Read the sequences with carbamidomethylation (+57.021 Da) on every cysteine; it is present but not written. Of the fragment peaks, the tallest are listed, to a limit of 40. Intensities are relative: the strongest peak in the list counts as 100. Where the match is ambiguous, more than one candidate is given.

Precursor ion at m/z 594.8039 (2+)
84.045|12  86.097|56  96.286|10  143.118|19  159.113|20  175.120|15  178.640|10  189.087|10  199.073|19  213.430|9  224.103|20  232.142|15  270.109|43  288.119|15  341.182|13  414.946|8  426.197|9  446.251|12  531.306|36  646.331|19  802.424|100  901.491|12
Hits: {"ESAVGVDWIGR": 0.99}
Theoretical neutral mass: 1187.5935 Da
Error: -0.2 ppm
Backbone bonds with an ion: 6 of 10
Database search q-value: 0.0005
Peak identities: 175.120: y1+; 232.142: y2+; 531.306: y4+; 646.331: y5+; 802.424: y7+; 901.491: y8+; 288.119: b3+; 199.073: b2-H2O+; 270.109: b3-H2O+; 426.197: b5-H2O+; 189.087: a2+; 84.045: imm. E-H2O; 86.097: imm. L/I

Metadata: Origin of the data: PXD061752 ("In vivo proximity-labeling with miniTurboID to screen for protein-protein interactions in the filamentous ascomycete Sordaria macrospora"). Sampled organism(s): Sordaria macrospora. Proximity labeling (BioID) with a smaller miniTurboID biotin ligase was tested in the filamentous fungus Sordaria macrospora, using the STRIPAK interactor SCI1 as bait. Strains expressing SCI1-TurboID, SCI1-miniTurboID (complementing a sci1 deletion) or free TurboID (control) were grown in three biological replicates, and biotinylated proteins were enriched and identified by label-free LC-MS. The sample: material: mycelium, biotin affinity-enriched proteins; medium: Biomalt maize medium. The peptides come from proteins digested with trypsin. Instrument = Q Exactive HF. Multiply charged fragments may be listed at their singly charged m/z, since the data were charge-deconvoluted.